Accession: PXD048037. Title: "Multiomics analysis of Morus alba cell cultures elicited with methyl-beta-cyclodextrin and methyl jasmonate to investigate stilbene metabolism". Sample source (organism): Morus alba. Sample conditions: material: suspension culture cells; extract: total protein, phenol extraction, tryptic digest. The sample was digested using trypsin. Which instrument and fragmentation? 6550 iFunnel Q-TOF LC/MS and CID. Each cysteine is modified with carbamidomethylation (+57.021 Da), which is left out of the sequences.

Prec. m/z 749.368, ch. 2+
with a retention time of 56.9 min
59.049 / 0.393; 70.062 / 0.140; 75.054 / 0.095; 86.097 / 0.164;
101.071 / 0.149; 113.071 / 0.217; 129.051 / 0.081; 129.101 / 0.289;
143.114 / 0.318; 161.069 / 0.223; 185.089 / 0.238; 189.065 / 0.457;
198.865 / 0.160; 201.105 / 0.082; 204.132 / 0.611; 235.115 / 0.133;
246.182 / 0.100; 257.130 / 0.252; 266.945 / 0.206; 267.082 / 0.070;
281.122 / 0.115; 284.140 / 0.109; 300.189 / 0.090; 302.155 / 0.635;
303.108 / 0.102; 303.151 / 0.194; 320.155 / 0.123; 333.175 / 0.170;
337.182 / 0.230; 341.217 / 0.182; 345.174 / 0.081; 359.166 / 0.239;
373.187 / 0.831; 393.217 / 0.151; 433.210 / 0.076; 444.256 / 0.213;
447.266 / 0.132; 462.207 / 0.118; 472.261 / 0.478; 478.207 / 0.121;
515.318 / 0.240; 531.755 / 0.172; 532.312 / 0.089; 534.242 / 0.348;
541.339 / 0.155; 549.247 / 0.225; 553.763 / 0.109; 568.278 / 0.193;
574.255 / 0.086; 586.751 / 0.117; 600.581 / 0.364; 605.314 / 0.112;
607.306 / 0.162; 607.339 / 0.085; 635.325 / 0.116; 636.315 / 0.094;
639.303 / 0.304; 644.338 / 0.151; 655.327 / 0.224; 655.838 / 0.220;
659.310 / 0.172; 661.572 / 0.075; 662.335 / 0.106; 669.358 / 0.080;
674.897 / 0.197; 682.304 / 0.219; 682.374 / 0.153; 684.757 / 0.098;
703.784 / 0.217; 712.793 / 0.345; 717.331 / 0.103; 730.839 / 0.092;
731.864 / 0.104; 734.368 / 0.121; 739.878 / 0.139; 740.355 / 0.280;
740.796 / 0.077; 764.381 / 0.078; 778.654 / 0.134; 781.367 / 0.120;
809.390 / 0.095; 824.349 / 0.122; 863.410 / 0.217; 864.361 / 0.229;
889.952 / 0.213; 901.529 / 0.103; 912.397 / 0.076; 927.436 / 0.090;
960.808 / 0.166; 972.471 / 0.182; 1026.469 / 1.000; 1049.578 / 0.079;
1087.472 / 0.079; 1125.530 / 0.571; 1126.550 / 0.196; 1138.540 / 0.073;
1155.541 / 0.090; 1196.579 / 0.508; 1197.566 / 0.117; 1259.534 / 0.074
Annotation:
- 86.097: imm. L/I
- 129.101: y1-H2O
- 189.065: b2
- 204.132: y2
- 284.140: b3-H2O
- 302.155: b3
- 333.175: y3
- 373.187: b4
- 472.261: b5
- 549.247: y5
- 635.325: b6
- 655.327: y12^2
- 662.335: y6
- 740.355: precursor-H2O^2
- 863.410: y8
- 1026.469: y9
- 1125.530: y10
- 1196.579: y11
Matches:
1. GMLAVYNSLSEEGK, confident
Mods: none; Formula: C64H104N16O23S; Explained intensity: 36%; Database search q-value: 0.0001; Order not fixed by the main ion series: G1-M2, N7-S8, S10-E11, G13-K14